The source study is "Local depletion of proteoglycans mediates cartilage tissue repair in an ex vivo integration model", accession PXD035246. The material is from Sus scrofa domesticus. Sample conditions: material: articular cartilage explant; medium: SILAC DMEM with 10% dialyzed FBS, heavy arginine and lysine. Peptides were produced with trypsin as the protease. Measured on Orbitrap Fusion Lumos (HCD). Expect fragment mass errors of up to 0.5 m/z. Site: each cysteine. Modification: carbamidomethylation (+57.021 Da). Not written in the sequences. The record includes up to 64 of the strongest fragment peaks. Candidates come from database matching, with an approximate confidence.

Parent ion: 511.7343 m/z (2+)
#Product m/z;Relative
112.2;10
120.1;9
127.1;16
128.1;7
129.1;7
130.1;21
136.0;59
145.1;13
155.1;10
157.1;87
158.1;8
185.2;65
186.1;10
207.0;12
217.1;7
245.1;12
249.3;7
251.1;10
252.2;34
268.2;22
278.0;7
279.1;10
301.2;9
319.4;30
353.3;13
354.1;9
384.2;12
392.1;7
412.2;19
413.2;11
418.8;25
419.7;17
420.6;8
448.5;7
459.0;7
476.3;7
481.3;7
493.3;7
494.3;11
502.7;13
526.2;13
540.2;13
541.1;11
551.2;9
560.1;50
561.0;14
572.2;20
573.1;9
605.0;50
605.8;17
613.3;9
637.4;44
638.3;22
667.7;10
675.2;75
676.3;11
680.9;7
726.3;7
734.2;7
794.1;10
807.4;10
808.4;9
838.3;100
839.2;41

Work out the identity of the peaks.
m/z 838.3: y7
m/z 157.1: a2
m/z 675.2: y6
m/z 185.2: b2 or y1
m/z 136.0: immonium Y
m/z 560.1: y5
m/z 839.2: y7 iso1
m/z 252.2: y4^2
m/z 561.0: y5 iso1
m/z 502.7: parent-H2O^2
m/z 676.3: y6 iso1
m/z 734.2: b7-NH3
m/z 476.3: y8^2

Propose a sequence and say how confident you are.
ALYDGCASR(+10)
Chance of being right: 99%

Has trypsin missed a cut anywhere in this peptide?
The peptide contains none.